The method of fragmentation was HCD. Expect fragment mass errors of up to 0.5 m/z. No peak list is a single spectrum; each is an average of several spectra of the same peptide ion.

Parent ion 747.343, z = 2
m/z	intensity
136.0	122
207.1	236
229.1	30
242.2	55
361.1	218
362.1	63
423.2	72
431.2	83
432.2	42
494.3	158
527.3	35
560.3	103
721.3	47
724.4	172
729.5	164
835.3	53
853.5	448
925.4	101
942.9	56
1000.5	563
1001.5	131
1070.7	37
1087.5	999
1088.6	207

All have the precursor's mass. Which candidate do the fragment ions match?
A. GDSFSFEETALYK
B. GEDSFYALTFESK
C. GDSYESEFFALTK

Answer: A, GDSFSFEETALYK. Series b and y, matched ions: 6 for A, 1 for B and 4 for C.

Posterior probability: 99%
Annotated peaks: 136.0 Y immonium; 242.2 b3-H2O; 423.2 y3; 494.3 y4 or b5; 724.4 y6; 835.3 y7-H2O; 853.5 y7; 1000.5 y8; 1001.5 y8 M+1; 1070.7 y9-NH3; 1087.5 y9; 1088.6 y9 M+1